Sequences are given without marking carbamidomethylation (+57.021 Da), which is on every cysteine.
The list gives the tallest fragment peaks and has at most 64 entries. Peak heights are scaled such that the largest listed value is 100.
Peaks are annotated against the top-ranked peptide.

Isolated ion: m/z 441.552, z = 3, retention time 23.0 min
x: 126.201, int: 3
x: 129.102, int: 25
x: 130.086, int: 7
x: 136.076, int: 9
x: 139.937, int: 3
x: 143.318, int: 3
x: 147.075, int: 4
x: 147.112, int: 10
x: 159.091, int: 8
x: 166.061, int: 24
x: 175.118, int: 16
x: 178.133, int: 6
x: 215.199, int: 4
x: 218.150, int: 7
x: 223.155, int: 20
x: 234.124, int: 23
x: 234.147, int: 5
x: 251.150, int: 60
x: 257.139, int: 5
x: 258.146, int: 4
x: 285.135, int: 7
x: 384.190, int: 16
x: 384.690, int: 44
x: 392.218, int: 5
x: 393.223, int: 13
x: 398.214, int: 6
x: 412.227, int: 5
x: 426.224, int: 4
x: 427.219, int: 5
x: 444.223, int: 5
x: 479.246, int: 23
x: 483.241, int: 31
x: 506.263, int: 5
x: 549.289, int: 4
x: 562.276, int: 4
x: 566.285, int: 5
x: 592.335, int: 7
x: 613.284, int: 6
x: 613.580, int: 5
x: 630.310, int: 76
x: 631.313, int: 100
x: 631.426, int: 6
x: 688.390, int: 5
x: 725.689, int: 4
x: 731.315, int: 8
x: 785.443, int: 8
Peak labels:
147.112 → y1
234.147 → y2
392.218 → y4
479.246 → y5
592.335 → y6
731.315 → b7
129.102 → y1-H2O
130.086 → y1-NH3
Candidate peptides:
1. KVDDGSELSSASK, strong
Mods: none
Elemental formula: C53H91N15O24
Calculated monoisotopic mass: 1321.6361 Da
Explained intensity: 14%
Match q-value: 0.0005
Precursor neutral mass: 1321.634 Da

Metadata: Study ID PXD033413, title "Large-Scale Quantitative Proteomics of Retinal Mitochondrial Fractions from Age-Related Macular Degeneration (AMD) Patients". Sample species: Homo sapiens. Conditions of this sample: material: retinal pigment epithelium, organelle-enriched fraction; clinical group: no AMD (Minnesota Grading System stage 1). Cleaved with trypsin. The data come from Orbitrap Fusion Lumos.